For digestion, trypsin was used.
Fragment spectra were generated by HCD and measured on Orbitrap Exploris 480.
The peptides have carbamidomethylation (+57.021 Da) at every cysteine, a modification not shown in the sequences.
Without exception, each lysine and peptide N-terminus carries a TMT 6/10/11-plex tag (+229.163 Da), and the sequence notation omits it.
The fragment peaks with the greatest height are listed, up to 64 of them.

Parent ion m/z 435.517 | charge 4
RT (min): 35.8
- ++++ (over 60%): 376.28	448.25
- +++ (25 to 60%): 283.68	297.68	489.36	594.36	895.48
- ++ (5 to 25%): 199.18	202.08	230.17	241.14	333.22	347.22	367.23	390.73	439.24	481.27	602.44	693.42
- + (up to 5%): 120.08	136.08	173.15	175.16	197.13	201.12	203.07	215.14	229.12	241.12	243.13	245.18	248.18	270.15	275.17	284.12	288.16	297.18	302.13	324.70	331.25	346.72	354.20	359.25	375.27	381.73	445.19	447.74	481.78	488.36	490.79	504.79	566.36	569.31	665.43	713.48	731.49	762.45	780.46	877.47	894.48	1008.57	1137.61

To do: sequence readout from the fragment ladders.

With a charge of 4+, the precursor at m/z 435.517 amounts to 1738.039 Da as a neutral molecule.

y series, C-terminal residue first, counted from water plus a proton (19.018):
y1 376.28: +357.26 = K(+229.16)
y2 489.36: +113.08 = L/I
y3 602.44: +113.08 = L/I
y4 731.49: +129.05 = E
What is left from the last y ion to MH+: 1007.56 = a gap that this step does not resolve

We read the b series from the N-terminus, starting from a proton (1.007):
b1 367.23: +366.22 = H with the terminal +229.16
b2 481.27: +114.04 = N
b3 594.36: +113.09 = L/I
b4 693.42: +99.06 = V
b5 780.46: +87.04 = S
b6 895.48: +115.02 = D
b7 1008.57: +113.09 = L/I
b8 1137.61: +129.04 = E
Gap from the last b ion to MH+ - H2O: 583.43 = a gap that this step does not resolve

The match is the peptide HNIVSDIELIK. Its calculated mass is 1738.039 Da. These steps cannot tell L from I.

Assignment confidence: 0.99
Peak assignments:
m/z 201.12: int DI-CO
m/z 203.07: int SD
m/z 215.14: int IE-CO
m/z 229.12: int DI
m/z 230.17: cleaved tag
m/z 241.14: b(2)++
m/z 243.13: int IE
m/z 245.18: y(2)++
m/z 284.12: int VSD-H2O
m/z 297.68: b(3)++
m/z 302.13: int VSD
m/z 347.22: b(4)++
m/z 359.25: y(1)-NH3
m/z 367.23: b(1)
m/z 376.28: y(1)
m/z 381.73: b(5)-H2O++
m/z 390.73: b(5)++
m/z 439.24: b(6)-H2O++
m/z 445.19: int SDIE
m/z 448.25: b(6)++
m/z 481.27: b(2)
m/z 489.36: y(2)
m/z 504.79: b(7)++
m/z 566.36: a(3)
m/z 569.31: b(8)++
m/z 594.36: b(3)
m/z 602.44: y(3)
m/z 665.43: a(4)
m/z 693.42: b(4)
m/z 713.48: y(4)-H2O
m/z 731.49: y(4)
m/z 762.45: b(5)-H2O
m/z 780.46: b(5)
m/z 877.47: b(6)-H2O
m/z 895.48: b(6)
m/z 1008.57: b(7)
m/z 1137.61: b(8)